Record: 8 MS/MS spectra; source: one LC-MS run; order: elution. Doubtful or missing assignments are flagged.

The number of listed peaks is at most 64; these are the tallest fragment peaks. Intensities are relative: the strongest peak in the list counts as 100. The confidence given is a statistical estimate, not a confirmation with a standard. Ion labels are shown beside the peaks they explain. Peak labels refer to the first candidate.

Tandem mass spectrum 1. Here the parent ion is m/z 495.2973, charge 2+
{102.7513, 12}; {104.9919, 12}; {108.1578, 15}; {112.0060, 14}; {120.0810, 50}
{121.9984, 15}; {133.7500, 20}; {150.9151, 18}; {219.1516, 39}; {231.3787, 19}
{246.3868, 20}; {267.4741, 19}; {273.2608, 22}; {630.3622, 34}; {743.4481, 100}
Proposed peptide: no peptide assigned

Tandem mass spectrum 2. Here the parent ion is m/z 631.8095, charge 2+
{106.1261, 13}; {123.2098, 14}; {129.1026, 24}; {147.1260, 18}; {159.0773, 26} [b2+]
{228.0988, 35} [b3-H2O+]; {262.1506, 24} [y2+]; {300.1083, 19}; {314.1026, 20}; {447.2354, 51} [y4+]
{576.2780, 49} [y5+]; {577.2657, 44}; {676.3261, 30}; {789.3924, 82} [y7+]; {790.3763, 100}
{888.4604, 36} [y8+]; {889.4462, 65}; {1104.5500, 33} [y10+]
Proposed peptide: ASSQ(+0.98)VNVEGQSR
P(correct): 40%
Also possible: ASSQVN(+0.98)VEGQSR (prob. 20%); ASSQVNVEGQ(+0.98)SR (prob. 10%); other (prob. 30%)
The peaks do not settle the modification site.

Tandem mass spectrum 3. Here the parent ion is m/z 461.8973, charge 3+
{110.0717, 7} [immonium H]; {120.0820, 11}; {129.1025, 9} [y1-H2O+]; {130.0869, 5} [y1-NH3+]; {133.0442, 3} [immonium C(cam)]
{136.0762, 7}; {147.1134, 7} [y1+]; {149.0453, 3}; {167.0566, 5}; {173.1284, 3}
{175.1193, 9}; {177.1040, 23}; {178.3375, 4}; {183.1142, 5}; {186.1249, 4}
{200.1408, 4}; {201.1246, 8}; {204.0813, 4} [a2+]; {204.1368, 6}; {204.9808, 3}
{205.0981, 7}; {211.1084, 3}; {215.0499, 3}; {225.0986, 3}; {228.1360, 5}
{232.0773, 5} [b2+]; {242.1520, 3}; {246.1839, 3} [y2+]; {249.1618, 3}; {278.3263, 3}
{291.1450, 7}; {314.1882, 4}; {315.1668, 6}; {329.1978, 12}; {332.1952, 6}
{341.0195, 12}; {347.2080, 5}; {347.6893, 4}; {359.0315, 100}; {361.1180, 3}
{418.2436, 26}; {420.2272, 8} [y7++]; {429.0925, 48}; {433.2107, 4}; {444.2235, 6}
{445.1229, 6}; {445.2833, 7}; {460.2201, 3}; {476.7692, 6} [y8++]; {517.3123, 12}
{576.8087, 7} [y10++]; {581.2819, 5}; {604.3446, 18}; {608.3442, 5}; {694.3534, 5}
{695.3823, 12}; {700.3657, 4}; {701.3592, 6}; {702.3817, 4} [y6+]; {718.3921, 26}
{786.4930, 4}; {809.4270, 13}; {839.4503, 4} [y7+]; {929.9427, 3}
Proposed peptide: AC(+57.02)AELHQ(+0.98)NVNVK
P(correct): 40%
Also possible: AC(+57.02)AELHQN(+0.98)VNVK (prob. 20%); AC(+57.02)AELHQNVN(+0.98)VK (prob. 20%); other (prob. 20%)
The peaks do not settle the modification site.

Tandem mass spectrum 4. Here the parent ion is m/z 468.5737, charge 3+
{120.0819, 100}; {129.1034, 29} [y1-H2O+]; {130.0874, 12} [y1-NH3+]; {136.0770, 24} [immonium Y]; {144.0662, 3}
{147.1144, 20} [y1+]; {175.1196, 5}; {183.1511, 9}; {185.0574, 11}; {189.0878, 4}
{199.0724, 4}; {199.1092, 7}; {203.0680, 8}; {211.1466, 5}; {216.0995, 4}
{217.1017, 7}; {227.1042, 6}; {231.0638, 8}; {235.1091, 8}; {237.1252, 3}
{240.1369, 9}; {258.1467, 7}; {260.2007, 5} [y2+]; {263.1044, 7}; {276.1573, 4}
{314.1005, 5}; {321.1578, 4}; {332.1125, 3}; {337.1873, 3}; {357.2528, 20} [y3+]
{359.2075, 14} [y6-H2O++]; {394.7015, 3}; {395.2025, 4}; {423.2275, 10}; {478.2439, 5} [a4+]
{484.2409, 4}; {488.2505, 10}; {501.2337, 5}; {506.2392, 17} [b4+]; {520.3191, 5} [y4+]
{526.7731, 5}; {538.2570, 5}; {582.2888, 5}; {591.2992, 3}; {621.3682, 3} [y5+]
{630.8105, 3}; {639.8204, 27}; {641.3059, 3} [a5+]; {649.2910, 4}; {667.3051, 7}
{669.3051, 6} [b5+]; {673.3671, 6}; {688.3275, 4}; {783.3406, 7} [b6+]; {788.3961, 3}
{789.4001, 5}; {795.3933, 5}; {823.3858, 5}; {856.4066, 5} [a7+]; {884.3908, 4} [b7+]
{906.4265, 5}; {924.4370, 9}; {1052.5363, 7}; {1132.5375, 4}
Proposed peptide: YRGQ(+0.98)YNTYPIK
P(correct): 90%

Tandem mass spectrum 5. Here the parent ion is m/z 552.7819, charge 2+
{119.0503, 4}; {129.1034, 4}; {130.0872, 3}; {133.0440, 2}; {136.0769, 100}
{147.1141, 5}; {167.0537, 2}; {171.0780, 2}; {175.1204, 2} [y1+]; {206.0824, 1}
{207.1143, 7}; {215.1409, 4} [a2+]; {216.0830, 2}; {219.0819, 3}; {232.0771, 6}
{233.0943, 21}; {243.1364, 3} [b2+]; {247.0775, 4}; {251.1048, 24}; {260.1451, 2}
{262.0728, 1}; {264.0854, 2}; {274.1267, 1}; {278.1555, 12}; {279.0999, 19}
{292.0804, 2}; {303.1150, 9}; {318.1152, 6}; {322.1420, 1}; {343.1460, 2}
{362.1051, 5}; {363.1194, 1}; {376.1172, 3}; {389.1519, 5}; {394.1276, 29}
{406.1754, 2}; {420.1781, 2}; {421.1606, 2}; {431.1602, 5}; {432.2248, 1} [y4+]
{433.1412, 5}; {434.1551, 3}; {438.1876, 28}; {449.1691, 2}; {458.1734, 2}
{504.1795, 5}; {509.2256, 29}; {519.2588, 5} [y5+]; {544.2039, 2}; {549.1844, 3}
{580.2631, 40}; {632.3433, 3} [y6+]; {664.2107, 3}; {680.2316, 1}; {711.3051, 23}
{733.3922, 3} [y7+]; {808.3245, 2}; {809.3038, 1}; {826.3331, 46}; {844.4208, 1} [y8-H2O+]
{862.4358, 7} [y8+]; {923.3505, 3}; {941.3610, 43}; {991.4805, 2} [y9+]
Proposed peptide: LQ(+0.98)ETLSAADR
P(correct): 85%
Also possible: other (prob. 15%)

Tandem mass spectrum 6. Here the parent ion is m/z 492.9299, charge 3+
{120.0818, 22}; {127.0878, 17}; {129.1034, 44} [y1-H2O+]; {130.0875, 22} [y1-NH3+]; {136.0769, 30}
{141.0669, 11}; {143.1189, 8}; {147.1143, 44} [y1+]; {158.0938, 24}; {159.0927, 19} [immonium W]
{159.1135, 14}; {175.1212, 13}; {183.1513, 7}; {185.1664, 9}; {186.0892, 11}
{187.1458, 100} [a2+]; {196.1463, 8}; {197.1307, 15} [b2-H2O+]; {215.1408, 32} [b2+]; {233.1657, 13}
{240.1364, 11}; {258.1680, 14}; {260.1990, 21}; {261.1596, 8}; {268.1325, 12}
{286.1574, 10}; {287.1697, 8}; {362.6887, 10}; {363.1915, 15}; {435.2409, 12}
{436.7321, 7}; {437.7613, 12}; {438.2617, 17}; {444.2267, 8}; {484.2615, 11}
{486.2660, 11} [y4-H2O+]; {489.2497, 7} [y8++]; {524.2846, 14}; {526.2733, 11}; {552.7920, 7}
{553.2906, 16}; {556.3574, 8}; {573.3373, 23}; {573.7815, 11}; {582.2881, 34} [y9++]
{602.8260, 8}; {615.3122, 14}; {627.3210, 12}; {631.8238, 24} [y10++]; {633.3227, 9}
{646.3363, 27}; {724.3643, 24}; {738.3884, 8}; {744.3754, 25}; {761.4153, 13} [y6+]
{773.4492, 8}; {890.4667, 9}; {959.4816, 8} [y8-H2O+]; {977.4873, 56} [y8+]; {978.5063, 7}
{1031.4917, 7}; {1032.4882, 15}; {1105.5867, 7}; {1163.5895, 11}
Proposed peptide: TLVWSEKEQ(+0.98)VEK
P(correct): 85%
Also possible: other (prob. 15%)

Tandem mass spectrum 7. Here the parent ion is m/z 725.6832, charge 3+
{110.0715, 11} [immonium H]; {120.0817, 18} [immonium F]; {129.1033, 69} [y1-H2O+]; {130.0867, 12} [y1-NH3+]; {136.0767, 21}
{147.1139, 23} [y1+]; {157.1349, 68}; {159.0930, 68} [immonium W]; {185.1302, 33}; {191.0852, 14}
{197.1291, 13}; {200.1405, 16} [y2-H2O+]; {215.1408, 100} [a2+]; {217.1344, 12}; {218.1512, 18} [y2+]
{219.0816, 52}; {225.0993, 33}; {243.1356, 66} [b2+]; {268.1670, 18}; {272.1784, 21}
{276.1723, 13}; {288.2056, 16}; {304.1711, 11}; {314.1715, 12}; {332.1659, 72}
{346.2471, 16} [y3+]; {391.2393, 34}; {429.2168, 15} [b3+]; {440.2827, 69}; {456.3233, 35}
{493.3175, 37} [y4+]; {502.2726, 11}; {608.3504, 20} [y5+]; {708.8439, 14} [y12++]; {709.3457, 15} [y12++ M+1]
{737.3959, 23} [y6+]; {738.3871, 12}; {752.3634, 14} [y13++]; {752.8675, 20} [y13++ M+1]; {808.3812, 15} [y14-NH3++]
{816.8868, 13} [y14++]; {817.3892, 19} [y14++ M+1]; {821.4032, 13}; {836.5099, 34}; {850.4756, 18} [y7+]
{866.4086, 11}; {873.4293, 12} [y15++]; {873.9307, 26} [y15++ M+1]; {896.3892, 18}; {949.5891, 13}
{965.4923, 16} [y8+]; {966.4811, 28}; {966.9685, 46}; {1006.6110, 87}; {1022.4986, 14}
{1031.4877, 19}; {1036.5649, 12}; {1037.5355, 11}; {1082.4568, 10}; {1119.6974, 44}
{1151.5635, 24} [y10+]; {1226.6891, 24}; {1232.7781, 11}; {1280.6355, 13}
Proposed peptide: IEWLESHQDADIEDFKAK as its M+1 isotope
P(correct): 35%
Also possible: IEWLESHQ(+0.98)DADIEDFKAK (prob. 30%); other (prob. 35%)
A deamidated peptide is hard to tell from a heavier isotope of the unmodified one.

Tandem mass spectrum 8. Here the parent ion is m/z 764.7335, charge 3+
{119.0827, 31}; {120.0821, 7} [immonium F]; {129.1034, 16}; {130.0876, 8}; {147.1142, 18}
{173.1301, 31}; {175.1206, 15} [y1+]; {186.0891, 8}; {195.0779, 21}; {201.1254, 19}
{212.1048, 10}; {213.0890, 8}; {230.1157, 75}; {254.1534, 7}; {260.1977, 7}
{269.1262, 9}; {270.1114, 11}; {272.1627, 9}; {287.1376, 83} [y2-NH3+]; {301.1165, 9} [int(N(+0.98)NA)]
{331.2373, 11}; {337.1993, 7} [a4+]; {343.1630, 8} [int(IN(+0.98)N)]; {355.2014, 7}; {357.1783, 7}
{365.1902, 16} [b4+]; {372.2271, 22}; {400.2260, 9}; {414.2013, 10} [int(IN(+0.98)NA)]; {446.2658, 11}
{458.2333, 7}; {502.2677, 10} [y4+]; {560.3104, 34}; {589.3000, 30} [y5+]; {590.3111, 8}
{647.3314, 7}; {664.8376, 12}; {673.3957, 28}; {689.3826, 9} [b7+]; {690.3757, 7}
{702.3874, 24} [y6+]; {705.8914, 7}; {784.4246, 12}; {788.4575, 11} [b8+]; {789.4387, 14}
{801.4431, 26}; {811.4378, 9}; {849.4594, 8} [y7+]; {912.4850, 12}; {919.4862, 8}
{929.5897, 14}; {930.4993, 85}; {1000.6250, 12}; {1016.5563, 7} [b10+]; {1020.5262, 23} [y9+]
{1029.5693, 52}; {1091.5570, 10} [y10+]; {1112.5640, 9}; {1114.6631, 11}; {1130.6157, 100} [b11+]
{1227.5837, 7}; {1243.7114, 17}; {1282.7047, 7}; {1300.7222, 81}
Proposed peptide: VAGHPNIVIN(+0.98)NAAGNFISPTER
P(correct): 50%
Also possible: VAGHPN(+0.98)IVINNAAGNFISPTER (prob. 30%); VAGHPNIVINN(+0.98)AAGNFISPTER (prob. 10%)
The peaks do not settle the modification site.

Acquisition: Sample from Homo sapiens. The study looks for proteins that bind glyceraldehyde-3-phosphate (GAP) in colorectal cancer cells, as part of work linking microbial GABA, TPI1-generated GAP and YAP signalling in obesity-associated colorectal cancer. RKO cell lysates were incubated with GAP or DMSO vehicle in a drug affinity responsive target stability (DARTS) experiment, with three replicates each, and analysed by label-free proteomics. Sample conditions: strain: RKO; material: cell lysate; health: colorectal cancer; treatment: glyceraldehyde 3-phosphate. enzyme=trypsin. The spectra come from Orbitrap Fusion Lumos, and fragmentation was by HCD.